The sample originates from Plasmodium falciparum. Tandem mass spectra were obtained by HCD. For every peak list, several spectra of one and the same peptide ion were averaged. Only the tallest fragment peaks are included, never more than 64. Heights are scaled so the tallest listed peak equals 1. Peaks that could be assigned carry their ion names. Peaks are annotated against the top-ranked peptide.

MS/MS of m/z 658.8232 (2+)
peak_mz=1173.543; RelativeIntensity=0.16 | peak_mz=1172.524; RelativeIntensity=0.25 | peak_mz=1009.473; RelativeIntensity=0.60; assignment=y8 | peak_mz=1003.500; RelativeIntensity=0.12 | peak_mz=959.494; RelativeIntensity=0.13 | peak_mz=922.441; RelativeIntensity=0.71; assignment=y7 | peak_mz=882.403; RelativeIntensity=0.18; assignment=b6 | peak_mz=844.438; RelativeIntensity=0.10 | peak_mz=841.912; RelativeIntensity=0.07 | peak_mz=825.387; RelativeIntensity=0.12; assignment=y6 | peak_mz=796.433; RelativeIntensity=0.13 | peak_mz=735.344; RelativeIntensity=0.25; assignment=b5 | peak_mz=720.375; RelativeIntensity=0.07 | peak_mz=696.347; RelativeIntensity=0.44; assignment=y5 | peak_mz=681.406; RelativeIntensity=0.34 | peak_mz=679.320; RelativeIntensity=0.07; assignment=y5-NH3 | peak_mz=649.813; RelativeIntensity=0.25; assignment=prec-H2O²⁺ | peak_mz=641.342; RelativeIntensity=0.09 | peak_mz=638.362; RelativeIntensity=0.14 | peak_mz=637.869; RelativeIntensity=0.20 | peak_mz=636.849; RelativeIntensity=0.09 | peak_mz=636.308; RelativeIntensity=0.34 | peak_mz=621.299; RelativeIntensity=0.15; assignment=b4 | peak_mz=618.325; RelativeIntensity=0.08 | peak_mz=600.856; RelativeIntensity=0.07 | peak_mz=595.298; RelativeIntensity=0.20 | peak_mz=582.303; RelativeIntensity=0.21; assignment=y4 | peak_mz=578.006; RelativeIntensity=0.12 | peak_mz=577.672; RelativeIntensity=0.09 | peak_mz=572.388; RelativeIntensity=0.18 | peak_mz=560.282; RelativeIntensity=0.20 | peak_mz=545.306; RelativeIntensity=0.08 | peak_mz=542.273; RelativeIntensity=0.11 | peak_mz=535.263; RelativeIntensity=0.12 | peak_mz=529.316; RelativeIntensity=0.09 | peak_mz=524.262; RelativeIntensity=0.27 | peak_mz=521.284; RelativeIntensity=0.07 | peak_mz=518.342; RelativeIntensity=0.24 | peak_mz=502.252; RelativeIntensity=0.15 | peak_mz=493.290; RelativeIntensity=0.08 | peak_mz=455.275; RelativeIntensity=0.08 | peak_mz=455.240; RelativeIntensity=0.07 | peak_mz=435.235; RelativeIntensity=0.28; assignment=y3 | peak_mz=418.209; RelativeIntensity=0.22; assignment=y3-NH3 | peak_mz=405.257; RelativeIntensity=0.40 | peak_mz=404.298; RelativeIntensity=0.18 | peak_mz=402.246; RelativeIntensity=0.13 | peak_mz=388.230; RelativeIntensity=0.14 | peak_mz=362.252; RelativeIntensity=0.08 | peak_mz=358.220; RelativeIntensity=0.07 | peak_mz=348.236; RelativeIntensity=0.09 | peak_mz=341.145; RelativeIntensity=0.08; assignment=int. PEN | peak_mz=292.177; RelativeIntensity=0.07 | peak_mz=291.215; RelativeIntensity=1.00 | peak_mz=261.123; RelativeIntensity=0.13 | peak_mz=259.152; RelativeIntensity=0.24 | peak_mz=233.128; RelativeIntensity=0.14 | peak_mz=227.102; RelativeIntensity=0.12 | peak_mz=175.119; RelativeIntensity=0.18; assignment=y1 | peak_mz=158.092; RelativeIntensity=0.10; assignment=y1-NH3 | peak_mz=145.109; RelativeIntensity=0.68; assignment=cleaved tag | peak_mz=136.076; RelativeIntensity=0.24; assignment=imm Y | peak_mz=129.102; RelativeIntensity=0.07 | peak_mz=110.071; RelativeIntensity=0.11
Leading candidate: [+144.1021]-YSPENFPYR 0.99
Chemical formula: C59[13C]3H85N14[15N]O17
Theoretical neutral mass: 1315.6319 Da
Explained intensity: 39%
Bond coverage: 7 of 8
Residues whose order the peaks leave open: P7-Y8